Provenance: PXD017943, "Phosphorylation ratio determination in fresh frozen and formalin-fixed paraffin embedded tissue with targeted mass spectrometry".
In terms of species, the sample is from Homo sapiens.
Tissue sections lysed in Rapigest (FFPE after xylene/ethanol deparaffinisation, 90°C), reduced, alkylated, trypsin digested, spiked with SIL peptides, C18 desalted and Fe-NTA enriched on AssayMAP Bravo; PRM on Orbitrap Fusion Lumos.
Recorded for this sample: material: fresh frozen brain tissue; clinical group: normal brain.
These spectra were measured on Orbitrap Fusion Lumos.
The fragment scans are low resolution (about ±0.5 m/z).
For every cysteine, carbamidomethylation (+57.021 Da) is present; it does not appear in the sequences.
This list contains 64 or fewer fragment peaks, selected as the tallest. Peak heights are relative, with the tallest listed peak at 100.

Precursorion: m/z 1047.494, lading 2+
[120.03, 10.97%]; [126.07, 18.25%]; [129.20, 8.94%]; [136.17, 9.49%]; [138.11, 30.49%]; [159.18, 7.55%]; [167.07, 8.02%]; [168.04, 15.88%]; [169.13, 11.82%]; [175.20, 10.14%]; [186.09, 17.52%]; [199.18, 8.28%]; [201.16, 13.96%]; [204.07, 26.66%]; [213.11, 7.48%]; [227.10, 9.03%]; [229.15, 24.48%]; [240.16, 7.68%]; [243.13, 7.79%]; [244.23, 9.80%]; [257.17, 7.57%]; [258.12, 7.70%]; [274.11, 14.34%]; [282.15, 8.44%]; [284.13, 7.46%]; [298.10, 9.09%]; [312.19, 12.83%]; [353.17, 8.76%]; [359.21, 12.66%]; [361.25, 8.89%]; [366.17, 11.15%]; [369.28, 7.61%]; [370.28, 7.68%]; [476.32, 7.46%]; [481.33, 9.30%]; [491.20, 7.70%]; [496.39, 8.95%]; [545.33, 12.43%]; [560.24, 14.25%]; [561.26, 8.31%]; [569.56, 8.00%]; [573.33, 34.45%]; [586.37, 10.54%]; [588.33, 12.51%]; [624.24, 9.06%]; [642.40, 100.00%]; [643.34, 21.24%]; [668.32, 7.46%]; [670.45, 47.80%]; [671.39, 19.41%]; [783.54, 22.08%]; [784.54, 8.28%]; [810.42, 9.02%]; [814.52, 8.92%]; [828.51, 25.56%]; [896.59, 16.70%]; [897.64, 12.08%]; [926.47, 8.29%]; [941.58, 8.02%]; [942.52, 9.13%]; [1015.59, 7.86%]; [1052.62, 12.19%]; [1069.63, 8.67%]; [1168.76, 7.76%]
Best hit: VELSEQQLQLWPS(+79.97)DVDK (high)
Elemental formula: C89H141N22O34P
Share of listed intensity explained: 29%
Protein: 2',3'-cyclic-nucleotide 3'-phosphodiesterase (CNP, P09543)
Position in protein: 300-316
Taxon: Homo sapiens
Observed mass: 2092.973 Da
Stretches of unproven order: V1-E2, L3-Q7, L8-L10, W11-S13, V15-K17
Peak identities: 642.40 -> y6-H3PO4; 828.51 -> y7-H3PO4; 229.15 -> b2; 201.16 -> a2; 545.33 -> y5-H3PO4; 129.20 -> y1-H2O; 814.52 -> b7; 361.25 -> y3; 1069.63 -> y9-H3PO4; 926.47 -> y7; 941.58 -> y8-H3PO4; 1168.76 -> b10; 159.18 -> Imm-W; 476.32 -> y4; 668.32 -> b6-H2O